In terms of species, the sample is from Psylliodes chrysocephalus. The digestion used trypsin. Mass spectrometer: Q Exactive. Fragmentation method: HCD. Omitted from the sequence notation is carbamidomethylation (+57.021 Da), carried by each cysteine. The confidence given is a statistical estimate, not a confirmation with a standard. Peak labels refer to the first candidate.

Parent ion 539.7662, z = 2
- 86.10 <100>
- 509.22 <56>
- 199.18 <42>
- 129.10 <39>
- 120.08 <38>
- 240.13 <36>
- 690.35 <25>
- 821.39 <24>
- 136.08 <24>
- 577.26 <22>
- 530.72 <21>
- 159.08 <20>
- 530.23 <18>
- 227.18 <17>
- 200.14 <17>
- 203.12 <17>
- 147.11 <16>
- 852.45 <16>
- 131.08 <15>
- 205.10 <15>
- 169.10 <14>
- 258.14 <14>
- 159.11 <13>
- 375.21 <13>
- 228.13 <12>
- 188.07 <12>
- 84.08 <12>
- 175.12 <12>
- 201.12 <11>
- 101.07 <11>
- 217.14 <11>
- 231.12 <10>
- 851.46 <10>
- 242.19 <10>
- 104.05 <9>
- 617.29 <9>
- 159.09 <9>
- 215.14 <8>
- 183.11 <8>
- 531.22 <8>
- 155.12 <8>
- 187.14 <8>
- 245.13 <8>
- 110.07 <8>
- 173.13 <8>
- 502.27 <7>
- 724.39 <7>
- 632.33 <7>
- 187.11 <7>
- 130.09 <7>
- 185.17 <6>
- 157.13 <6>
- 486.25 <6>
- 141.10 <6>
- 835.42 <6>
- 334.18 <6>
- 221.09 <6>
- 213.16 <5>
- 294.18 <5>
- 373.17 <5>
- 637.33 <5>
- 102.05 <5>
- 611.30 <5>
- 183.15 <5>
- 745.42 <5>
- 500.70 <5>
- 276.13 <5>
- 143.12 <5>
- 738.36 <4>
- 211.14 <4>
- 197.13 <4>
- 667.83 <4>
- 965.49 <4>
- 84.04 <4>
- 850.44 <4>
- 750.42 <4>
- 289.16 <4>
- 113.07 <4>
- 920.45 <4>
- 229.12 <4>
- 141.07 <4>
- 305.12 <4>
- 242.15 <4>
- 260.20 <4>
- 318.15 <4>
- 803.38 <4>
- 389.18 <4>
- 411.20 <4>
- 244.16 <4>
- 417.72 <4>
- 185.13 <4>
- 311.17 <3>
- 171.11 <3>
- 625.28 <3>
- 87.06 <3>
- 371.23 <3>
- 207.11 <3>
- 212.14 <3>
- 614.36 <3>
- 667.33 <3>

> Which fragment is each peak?
y1 +W 205.10; y4 +KED 577.26; y5 +I 690.35; y6 +M 821.39; y6^2 411.20; y7 +V 920.45; b2 +AS 159.08; b3 +V 258.14; b4 +M 389.18; b5 +I 502.27; y6-H2O 803.38; b2-H2O 141.07; b3-H2O 240.13; a2 131.08; int(SVM) 318.15; int(IKE) 371.23; int(IKED) 486.25; E-H2O immonium 84.04; K-NH3 immonium 84.08; L/I immonium 86.10; E immonium 102.05; M immonium 104.05; W immonium 159.09

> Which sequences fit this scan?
{"ASVMIKEDW": "98%"}

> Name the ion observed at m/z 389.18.
That peak, m/z 389.18, is b4: the first 4 residues (ASVM), charge 1+.

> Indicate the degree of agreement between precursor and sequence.
Calculation gives m/z 539.7655, hence an error of +1.3 ppm.